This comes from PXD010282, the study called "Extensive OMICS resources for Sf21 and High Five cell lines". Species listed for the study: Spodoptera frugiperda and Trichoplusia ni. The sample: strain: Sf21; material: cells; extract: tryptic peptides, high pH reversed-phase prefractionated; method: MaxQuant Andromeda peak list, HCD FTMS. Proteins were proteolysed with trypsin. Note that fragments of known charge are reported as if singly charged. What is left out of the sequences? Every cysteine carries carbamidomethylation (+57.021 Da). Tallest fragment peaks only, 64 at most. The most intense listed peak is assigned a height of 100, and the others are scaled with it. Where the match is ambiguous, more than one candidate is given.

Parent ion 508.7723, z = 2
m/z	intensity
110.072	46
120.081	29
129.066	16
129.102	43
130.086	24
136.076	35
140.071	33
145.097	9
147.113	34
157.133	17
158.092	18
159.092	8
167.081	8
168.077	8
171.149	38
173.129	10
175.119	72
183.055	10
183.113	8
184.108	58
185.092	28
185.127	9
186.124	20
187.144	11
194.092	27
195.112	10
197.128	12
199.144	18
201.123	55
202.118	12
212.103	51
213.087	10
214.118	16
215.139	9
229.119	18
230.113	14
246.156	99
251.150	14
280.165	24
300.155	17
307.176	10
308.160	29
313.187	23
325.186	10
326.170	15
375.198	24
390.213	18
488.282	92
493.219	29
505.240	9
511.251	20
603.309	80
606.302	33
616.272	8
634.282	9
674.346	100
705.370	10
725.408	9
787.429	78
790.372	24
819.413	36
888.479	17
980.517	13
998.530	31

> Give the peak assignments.
175.119 y1, 246.156 y2, 375.198 y3, 488.282 y4, 603.309 y5, 674.346 y6, 787.429 y7, 888.479 y8, 230.113 b2, 158.092 y1-17, 212.103 b2-18, 213.087 b2-17, 325.186 b3-18, 326.170 b3-17, 511.251 b5-18, 202.118 a2, 157.133 internal-LA-28, 185.127 internal-LA, 187.144 internal-TL-28, 197.128 internal-TL-18, 201.123 internal-DI-28, 215.139 internal-TL, 229.119 internal-DI, 300.155 internal-LAD

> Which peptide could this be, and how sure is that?
QTLADIEAR [confident, 99%]

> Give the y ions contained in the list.
y1, y2, y3, y4, y5, y6, y7 and y8.

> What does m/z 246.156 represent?
At m/z 246.156 the ion is y2, which denotes the last 2 residues (AR), charge 1+.

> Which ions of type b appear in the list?
b2.

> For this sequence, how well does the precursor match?
The error is +0.2 ppm, given a calculated m/z of 508.7722.